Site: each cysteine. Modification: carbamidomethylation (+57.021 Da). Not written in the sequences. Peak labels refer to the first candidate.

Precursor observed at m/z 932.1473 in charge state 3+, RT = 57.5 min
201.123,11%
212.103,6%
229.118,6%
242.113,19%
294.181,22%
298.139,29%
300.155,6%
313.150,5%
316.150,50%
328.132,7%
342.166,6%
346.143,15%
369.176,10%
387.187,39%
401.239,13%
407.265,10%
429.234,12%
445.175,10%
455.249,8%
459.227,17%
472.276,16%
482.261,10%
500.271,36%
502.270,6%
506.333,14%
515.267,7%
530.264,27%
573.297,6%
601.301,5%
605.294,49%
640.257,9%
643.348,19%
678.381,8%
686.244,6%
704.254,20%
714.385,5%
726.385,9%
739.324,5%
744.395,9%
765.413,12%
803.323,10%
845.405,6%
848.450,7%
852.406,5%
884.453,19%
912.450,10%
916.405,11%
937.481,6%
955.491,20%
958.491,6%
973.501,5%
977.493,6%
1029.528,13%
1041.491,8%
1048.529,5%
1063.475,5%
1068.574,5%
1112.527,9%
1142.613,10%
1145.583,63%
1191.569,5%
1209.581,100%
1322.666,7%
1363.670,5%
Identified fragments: 201.12 -> b2+, 229.12 -> internal DL, 294.18 -> y2+, 298.14 -> b3-H2O+, 300.16 -> internal DLA, 316.15 -> b3+, 328.13 -> internal PTM[Oxidation]-H2O, 346.14 -> internal PTM[Oxidation], 387.19 -> internal SDLA, 401.24 -> a4+, 407.27 -> y3+, 429.23 -> b4+, 445.18 -> internal PAEM[Oxidation], 459.23 -> internal PTM[Oxidation]L, 472.28 -> a5+, 482.26 -> b5-H2O+, 500.27 -> b5+, 506.33 -> y4+, 530.26 -> internal PTM[Oxidation]LA, 573.30 -> y11-CH4SO++, 605.29 -> y11++, 643.35 -> internal PTM[Oxidation]LAL, 678.38 -> y6+, 765.41 -> y7+, 845.41 -> b8+, 848.45 -> y8-CH4SO+, 912.45 -> y8+, 958.49 -> b9+, 977.49 -> y9-CH4SO+, 1029.53 -> b10+, 1041.49 -> y9+, 1048.53 -> y10-CH4SO+, 1112.53 -> y10+, 1142.61 -> b11+, 1145.58 -> y11-CH4SO+, 1191.57 -> y11-H2O+, 1209.58 -> y11+, 1322.67 -> y12+
Hits:
  LSDLAPTM[Oxidation]LALTGTAIPAEM[Oxidation]SGDVLFK 99%
PTMs: oxidation on M8 and oxidation on M20; Theoretical neutral mass: 2793.4180 Da; Error: +0.7 ppm; Bonds covered: 18 of 26; Precursor neutral mass: 2793.420 Da; Order taken from the database: L1-S2, P6-M8, T12-A15, G22-D23, F26-K27

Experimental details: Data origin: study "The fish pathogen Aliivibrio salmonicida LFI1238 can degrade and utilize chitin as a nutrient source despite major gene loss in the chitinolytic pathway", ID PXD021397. Biological source: Aliivibrio salmonicida LFI1238. The protein sample was treated with trypsin for digestion. Spectra were acquired by HCD fragmentation; the instrument was Q Exactive.